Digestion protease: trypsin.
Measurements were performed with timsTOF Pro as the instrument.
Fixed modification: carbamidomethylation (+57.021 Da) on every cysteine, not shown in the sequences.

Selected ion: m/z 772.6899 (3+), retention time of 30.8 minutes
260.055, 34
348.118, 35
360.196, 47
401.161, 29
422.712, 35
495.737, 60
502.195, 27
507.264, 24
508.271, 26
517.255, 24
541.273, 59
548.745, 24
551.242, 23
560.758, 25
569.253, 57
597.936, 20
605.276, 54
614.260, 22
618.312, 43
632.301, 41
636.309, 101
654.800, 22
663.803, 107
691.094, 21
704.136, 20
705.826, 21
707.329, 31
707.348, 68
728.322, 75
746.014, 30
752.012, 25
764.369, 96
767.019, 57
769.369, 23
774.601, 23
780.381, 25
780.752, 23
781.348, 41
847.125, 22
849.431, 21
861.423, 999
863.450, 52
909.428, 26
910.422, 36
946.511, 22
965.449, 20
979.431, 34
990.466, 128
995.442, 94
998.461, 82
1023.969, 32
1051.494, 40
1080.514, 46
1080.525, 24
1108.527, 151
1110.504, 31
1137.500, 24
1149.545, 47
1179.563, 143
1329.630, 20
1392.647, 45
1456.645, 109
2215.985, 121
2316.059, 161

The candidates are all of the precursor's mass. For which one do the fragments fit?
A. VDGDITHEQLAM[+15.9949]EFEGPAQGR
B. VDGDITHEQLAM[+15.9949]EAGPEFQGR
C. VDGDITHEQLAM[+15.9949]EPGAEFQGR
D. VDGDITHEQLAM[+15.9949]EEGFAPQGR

C, which is VDGDITHEQLAM[+15.9949]EPGAEFQGR.

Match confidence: confident, 99%
Explained peaks: {"360.196": "y3", "495.737": "y9(2+)", "507.264": "y4", "569.253": "y10(2+)", "636.309": "y5", "654.800": "b12-H2O(2+)", "663.803": "b12(2+)", "707.348": "y6", "728.322": "b13(2+)", "764.369": "y7", "767.019": "precursor-NH3(3+)", "781.348": "y14-NH3(2+)", "861.423": "y8", "965.449": "y17(2+)", "990.466": "y9", "995.442": "b9", "1051.494": "y19(2+)", "1080.525": "a10", "1108.527": "b10", "1137.500": "y10", "1179.563": "b11", "2316.059": "precursor"}